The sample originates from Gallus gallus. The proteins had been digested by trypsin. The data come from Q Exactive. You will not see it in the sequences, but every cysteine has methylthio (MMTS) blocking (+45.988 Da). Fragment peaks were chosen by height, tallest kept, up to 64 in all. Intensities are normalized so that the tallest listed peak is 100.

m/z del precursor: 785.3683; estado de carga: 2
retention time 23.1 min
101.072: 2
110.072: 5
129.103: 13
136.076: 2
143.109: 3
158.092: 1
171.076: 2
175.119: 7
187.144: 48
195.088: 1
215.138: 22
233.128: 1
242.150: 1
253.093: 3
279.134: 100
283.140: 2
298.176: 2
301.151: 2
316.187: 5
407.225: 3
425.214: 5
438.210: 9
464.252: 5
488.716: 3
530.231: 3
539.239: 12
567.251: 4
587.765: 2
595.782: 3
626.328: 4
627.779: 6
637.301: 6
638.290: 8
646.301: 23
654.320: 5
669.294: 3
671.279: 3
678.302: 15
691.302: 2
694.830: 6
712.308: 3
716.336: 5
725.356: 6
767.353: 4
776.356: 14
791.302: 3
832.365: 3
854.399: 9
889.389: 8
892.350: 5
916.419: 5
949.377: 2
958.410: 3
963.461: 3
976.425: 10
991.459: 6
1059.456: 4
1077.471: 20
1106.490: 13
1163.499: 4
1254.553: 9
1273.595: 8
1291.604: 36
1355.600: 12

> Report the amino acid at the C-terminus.
Tyrosine, symbol Y.

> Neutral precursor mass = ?
1568.722 Da. Working: subtract the proton mass 1.00728 from the m/z, then multiply by 2.

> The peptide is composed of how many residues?
15 residues in total.

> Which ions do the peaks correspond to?
279.134 [y2+ +PY]; 407.225 [y3+ +K]; 464.252 [y4+ +G]; 716.336 [y6+ +HD]; 916.419 [y8+ +AE]; 1254.553 [y12+]; 627.779 [y12++]; 1355.600 [y13+ +T]; 678.302 [y13++]; 215.138 [b2+ +TL]; 316.187 [b3+ +T]; 654.320 [b7+]; 725.356 [b8+ +A]; 854.399 [b9+ +E]; 991.459 [b10+ +H]; 1106.490 [b11+ +D]; 1163.499 [b12+ +G]; 1291.604 [b13+ +K]; 646.301 [b13++]; 694.830 [b14++ +P]; 669.294 [y13-H2O++]; 298.176 [b3-H2O+]; 1273.595 [b13-H2O+]; 637.301 [b13-H2O++]; 187.144 [a2+]; 626.328 [a7+]; 963.461 [a10+]; 776.356 [prec-H2O++]; 195.088 [int(GH)]; 253.093 [int(HD)]; 301.151 [int(DGK)]; 438.210 [int(HDGK)]; 110.072 [imm(H)]; 136.076 [imm(Y)]

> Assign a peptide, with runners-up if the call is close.
1. TLTSGGHAEHDGKPY	0.99